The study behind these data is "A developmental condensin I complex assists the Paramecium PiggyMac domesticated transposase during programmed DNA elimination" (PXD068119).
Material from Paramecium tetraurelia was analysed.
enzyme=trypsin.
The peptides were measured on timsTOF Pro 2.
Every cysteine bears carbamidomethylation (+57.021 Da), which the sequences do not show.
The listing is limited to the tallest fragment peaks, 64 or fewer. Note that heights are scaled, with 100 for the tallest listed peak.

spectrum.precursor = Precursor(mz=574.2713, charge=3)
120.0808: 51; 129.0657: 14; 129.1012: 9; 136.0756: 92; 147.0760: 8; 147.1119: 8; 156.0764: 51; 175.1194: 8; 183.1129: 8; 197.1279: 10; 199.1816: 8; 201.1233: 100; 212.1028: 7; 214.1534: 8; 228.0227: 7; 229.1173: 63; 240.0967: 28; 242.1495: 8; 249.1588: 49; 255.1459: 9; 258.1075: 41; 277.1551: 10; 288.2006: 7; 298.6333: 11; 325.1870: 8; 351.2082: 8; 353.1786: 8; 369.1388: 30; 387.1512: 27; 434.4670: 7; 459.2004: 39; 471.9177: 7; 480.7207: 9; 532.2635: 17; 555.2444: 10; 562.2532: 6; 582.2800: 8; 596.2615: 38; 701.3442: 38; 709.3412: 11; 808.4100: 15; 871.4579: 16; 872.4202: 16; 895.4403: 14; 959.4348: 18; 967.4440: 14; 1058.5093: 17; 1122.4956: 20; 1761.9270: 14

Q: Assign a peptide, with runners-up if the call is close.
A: VEEQIYSYIHGM[Oxidation]VH, confident, 99%

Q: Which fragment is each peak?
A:
Y immonium: 136.0756
y1: 156.0764
a2: 201.1233
internal QI-28: 214.1534
b2: 229.1173
internal EQ-18: 240.0967
internal QI: 242.1495
internal IY-28: 249.1588
y2: 255.1459
internal EQ: 258.1075
internal IY: 277.1551
y5^2: 298.6333
internal EEQ-18: 369.1388
internal EEQ: 387.1512
y4: 459.2004
y5-64: 532.2635
b5-17: 582.2800
y5: 596.2615
y6: 709.3412
y7-64: 808.4100
y7: 872.4202
y8-64: 895.4403
y8: 959.4348
y9-64: 1058.5093
y9: 1122.4956

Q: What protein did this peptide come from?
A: PiggyBac transposable element-derived protein domain-containing protein (GSPATT00016627001, A0DFJ7), residues 249 to 262.

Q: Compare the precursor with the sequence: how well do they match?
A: The calculated m/z equals 574.2715; accordingly, the error equals -0.3 ppm.